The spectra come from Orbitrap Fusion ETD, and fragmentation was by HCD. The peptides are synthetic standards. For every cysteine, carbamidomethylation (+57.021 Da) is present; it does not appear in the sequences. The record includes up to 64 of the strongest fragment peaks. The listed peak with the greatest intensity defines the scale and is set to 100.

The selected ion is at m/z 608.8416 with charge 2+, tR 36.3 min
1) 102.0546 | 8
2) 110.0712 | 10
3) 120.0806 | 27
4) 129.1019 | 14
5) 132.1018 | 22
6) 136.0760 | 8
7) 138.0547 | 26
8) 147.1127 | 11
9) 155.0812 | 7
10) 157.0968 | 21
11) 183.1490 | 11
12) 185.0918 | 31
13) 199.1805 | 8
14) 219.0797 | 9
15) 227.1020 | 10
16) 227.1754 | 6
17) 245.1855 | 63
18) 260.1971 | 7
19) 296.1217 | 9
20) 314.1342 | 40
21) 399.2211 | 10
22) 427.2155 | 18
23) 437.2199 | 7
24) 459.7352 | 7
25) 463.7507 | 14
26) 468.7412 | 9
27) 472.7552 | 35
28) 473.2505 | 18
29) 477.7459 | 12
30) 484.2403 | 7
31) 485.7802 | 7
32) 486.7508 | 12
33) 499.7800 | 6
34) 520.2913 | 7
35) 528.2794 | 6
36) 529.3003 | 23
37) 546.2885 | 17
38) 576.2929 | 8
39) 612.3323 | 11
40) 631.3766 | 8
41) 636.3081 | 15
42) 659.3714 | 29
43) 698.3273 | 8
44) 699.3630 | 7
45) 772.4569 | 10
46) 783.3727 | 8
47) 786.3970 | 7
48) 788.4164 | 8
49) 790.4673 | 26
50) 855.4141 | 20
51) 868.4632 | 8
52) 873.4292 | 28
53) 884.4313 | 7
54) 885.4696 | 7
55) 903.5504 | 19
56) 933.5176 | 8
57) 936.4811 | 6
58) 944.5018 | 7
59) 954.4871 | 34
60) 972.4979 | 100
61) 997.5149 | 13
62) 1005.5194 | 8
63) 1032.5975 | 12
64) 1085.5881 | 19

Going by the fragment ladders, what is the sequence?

In neutral form, the 2+ precursor at m/z 608.8416 has a mass of 1215.669 Da.

y ions in order from the C-terminus, measured from water plus a proton (19.018):
y1 132.1018: +113.0840 = L/I
y2 245.1855: +113.0837 = L/I
y 790.4673: +545.2818 = an open gap
y 903.5504: +113.0831 = L/I
y 1032.5975: +129.0471 = E
Last y -> MH+ (whole peptide): 184.08 = a gap, perhaps P + S

Series: b; read from: N-terminus; start: a proton (1.007):
b2 185.0918: +184.0845 = a gap, perhaps P + S
b3 314.1342: +129.0424 = E
b4 427.2155: +113.0813 = L/I
b5 484.2403: +57.0248 = G
b6 612.3323: +128.0920 = K
b7 699.3630: +87.0307 = S
b8 786.3970: +87.0340 = S
b9 873.4292: +87.0322 = S
b10 972.4979: +99.0687 = V
b11 1085.5881: +113.0902 = L/I
From the final b ion to the full peptide (MH+, water subtracted): 113.08 = L/I

Result: <gap 184.0845>ELGKSSSVLL, incomplete where a mass is shown. L = Leu or Ile.

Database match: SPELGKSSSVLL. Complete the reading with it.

SP weighs 184.085, for the gap of 184.0845.
Calculated mass 1215.671 Da; observed 1215.669 Da.

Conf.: 0.99
Ion assignments:
102.0546 E immonium
132.1018 y(1)
157.0968 a(2)
185.0918 b(2)
227.1020 internal PE
227.1754 y(2)-H2O
245.1855 y(2)
296.1217 b(3)-H2O
314.1342 b(3)
399.2211 a(4)
427.2155 b(4)
437.2199 b(9)²⁺
477.7459 b(10)-H2O²⁺
484.2403 b(5)
486.7508 b(10)²⁺
612.3323 b(6)
699.3630 b(7)
772.4569 y(8)-H2O
786.3970 b(8)
790.4673 y(8)
855.4141 b(9)-H2O
873.4292 b(9)
903.5504 y(9)
944.5018 a(10)
954.4871 b(10)-H2O
972.4979 b(10)
1032.5975 y(10)
1085.5881 b(11)